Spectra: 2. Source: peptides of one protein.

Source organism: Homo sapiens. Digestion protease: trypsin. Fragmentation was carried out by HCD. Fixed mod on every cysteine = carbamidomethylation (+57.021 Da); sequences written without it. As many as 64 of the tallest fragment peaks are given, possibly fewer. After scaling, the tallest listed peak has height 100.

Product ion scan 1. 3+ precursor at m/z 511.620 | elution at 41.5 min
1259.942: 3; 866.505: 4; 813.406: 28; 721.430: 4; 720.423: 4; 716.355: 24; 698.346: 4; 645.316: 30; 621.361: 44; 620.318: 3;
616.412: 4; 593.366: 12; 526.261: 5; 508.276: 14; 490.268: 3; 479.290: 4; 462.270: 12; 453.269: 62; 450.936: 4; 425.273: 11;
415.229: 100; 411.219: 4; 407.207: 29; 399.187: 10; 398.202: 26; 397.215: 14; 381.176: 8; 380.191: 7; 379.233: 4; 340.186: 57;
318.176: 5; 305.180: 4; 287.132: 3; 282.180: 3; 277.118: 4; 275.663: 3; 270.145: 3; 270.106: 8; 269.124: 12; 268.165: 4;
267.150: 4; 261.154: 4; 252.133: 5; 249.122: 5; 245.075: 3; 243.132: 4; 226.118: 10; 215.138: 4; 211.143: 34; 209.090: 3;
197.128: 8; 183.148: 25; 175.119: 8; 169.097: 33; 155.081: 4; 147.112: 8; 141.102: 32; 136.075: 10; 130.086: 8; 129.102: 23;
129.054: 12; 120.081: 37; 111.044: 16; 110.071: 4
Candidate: PLELPAVPATEPGNK
Probability: 0.90
Ions assigned: 129.10 = y1-H2O+; 130.09 = y1-NH3+; 141.10 = internal-PA-CO; 147.11 = y1+; 155.08 = internal-PG; 169.10 = internal-PA; 183.15 = a2+; 197.13 = internal-VP; 211.14 = b2+; 215.14 = internal-LE-CO; 243.13 = internal-LE; 252.13 = internal-PAT-H2O; 261.15 = y2+; 268.17 = internal-PAV; 269.12 = internal-PGN; 270.15 = internal-PAT; 282.18 = internal-LPA; 318.18 = y3+; 340.19 = b3+; 397.22 = y4-H2O+; 398.20 = y4-NH3+; 399.19 = internal-PATE; 407.21 = y8++; 411.22 = internal-ELPA; 415.23 = y4+; 425.27 = a4+; 453.27 = b4+; 526.26 = y5-H2O+; 593.37 = a6+; 621.36 = b6+; 645.32 = y6+; 698.35 = y7-H2O+; 716.36 = y7+; 720.42 = b7+; 813.41 = y8+

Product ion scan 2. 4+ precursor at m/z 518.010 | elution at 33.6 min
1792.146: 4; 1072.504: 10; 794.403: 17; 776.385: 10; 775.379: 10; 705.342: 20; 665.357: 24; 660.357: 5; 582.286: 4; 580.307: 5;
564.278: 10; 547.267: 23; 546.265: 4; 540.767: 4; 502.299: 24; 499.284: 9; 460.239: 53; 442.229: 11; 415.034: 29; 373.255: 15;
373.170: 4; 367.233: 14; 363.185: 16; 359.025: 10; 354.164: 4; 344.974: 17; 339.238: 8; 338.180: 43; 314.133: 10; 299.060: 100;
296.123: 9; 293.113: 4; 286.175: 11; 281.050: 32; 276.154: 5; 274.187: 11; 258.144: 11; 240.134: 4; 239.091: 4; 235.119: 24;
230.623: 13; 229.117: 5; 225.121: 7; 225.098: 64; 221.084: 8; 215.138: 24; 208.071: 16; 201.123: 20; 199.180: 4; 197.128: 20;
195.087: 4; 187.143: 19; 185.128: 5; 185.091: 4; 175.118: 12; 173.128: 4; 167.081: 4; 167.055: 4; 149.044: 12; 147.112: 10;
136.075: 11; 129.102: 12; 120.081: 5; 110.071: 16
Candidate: SHILEQ(deam)HPHTLDLSPSEK
Probability: 0.99
Ions assigned: 110.07 = imm H; 129.10 = y1-H2O+; 147.11 = y1+; 225.10 = b2+; 230.62 = y4++; 258.14 = y2-H2O+; 276.15 = y2+; 296.12 = internal-PSE-H2O; 314.13 = internal-PSE; 338.18 = b3+; 363.19 = y3+; 442.23 = y4-H2O+; 460.24 = y4+; 540.77 = b9++; 547.27 = y5+; 564.28 = internal-PHTLD; 580.31 = b5+; 582.29 = b10-H2O++; 660.36 = y6+; 705.34 = b12++; 775.38 = y7+

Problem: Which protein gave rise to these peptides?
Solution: Spindlin interactor and repressor of chromatin-binding protein (SPINDOC, Q9BUA3).

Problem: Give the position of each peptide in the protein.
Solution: SHILEQHPHTLDLSPSEK (108-125), PLELPAVPATEPGNK (198-212).

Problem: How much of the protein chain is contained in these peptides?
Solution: Sequence coverage is 9% (33 of 381 residues).